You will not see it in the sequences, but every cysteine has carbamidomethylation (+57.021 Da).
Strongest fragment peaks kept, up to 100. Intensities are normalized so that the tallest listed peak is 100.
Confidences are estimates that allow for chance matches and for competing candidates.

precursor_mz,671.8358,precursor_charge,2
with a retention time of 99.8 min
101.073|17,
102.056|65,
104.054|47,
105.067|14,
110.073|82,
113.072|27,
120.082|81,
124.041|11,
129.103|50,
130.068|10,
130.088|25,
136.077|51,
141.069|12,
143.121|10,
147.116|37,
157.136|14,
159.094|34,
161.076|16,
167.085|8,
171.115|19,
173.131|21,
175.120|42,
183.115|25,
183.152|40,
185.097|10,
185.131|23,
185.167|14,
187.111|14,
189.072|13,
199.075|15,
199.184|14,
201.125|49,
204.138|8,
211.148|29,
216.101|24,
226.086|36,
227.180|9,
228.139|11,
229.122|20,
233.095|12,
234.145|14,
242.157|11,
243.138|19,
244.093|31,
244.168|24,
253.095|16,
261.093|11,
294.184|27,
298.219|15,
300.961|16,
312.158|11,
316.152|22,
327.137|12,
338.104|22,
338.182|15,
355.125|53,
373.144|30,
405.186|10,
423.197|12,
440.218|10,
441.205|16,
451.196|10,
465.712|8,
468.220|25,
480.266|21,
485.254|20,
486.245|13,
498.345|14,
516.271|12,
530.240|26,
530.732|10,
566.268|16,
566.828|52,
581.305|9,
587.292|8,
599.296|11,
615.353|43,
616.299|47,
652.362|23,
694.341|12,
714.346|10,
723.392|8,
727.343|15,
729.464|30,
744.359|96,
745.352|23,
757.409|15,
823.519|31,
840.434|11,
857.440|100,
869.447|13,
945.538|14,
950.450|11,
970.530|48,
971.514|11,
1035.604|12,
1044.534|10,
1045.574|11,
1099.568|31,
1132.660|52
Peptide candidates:
* ENELLQMFYR, probability 99%
Precursor mass error: +13.6 ppm | Bonds covered: 8 of 9 | Observed mass: 1341.657 Da | Peptide ends: one end was not made by the enzyme | Order taken from the database: E1-N2
Ions assigned:
ion	m/z
y1 +R	175.12
y2 +Y	338.18
y3 +F	485.25
y4 +M	616.30
y5 +Q	744.36
y6 +L	857.44
y7 +L	970.53
y8 +E	1099.57
b2 +EN	244.09
b3 +E	373.14
b5 +LL	599.30
y3-NH3	468.22
b2-H2O	226.09
b3-H2O	355.13
b5-H2O	581.31
a1	102.06
a2	216.10
imm Q	101.07
imm M	104.05
imm F	120.08
imm Y	136.08

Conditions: Organism of origin: Homo sapiens. Sample conditions: strain: HK-2; material: cells; treatment: sodium oxalate. The peptides result from digestion with trypsin. Data were collected with HCD fragmentation on Q Exactive.